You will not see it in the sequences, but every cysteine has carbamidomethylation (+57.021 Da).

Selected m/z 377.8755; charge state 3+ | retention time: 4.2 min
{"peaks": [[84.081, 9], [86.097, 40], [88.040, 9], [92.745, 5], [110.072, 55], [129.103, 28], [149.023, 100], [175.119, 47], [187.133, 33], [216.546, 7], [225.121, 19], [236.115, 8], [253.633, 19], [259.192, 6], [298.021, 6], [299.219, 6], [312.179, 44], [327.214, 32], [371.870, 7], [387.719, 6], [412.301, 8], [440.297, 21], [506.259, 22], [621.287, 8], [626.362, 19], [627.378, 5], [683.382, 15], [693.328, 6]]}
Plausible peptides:
- RAVIADGHHR (99%)
Mods: none
Molecular formula: C47H78N20O13
Monoisotopic mass: 1130.6057 Da
Share of listed intensity explained: 63%
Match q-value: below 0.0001
Taxon: Frankia alni
Precursor neutral mass: 1130.605 Da
Order not shown by the fragments: R1-V3
Fragment matches:
* 175.119 = y(1)
* 312.179 = y(2)
* 225.121 = y(3)++
* 506.259 = y(4)
* 253.633 = y(4)++
* 621.287 = y(5)
* 327.214 = b(3)
* 440.297 = b(4)
* 626.362 = b(6)
* 683.382 = b(7)
* 299.219 = a(3)
* 412.301 = a(4)
* 371.870 = prec-H2O+++
* 86.097 = imm(L/I)
* 88.040 = imm(D)
* 110.072 = imm(H)

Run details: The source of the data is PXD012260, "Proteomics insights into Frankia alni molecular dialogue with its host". The sample was sourced from Frankia alni ACN14a. Sample conditions: strain: ACN14a. The protease here was trypsin. Data acquired on Q Exactive.